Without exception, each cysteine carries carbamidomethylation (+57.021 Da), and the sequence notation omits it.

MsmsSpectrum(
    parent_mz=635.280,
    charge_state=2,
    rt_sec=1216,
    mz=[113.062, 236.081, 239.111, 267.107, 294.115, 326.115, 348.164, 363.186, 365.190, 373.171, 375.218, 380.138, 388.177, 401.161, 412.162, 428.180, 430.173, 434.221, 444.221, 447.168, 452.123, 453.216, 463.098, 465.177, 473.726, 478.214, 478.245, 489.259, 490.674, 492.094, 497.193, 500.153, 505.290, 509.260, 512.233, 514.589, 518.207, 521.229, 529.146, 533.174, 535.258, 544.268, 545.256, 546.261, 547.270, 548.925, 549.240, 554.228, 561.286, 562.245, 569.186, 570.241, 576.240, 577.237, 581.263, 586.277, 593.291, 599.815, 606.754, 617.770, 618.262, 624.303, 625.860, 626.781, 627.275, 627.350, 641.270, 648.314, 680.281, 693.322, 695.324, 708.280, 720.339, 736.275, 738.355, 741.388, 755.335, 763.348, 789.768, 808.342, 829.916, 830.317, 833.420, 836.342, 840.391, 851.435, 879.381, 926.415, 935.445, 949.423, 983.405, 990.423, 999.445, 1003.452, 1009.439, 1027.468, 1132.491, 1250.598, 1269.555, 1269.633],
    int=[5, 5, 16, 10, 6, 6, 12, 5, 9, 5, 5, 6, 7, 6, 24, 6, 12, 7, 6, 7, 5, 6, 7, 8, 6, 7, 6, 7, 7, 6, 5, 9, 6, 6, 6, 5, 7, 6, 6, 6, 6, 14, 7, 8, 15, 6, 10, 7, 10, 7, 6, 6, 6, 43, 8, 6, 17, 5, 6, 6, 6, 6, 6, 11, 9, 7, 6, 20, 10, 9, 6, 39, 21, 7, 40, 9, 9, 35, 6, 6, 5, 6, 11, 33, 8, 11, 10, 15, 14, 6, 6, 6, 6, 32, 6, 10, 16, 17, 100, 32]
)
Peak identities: 239.111: a2 | 267.107: b2 | 363.186: y3 | 412.162: b3-18 | 430.173: b3 | 434.221: y4 | 478.214: int(FMQA) | 544.268: y5-18 | 545.256: y5-17 | 549.240: a4 | 577.237: b4 | 680.281: a5 | 693.322: y6 | 708.280: b5 | 808.342: a6 | 836.342: b6 | 840.391: y7 | 990.423: b8-18 | 1003.452: y8 | 1132.491: y9 | 1269.555: parent
Suggested sequence: HEYFMQATDK (firm)
Modifications: none; Matched intensity: 37%; Neutral mass: 1268.545 Da; Residues the ladder does not order: T8-K10

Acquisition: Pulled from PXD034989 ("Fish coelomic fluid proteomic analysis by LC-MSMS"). Digested with trypsin. What were the spectra measured on? timsTOF Pro.